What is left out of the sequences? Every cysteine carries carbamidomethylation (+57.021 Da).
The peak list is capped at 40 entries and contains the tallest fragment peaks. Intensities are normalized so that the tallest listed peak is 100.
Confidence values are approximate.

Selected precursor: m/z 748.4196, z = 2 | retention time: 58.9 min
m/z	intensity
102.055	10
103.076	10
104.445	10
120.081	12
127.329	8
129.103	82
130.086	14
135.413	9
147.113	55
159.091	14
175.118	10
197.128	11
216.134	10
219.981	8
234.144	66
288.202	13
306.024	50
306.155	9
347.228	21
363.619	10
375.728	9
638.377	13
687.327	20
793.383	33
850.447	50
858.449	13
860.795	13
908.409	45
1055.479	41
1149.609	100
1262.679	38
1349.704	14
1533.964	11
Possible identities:
* (+26.02)-LGWVRPDLGELSK (confidence 80%)
* another sequence or form (confidence 20%)
Peaks accounted for: 1149.609: b10, 129.103: y1-18, 234.144: y2, 147.113: y1, 850.447: b7, 1262.679: b11, 347.228: y3, 1349.704: b12, 159.091: imm(W), 130.086: y1-17, 638.377: b5, 858.449: y8, 197.128: b2, 216.134: y2-18, 102.055: imm(E)

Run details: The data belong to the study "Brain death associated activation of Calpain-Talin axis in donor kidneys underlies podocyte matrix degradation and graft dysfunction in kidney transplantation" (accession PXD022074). The sample under study is from Homo sapiens. Sample details: run type: fraction series; material: kidney cortex biopsy, pooled; fraction: gel slice 20. The proteins had been digested by trypsin. The instrument was Q Exactive HF.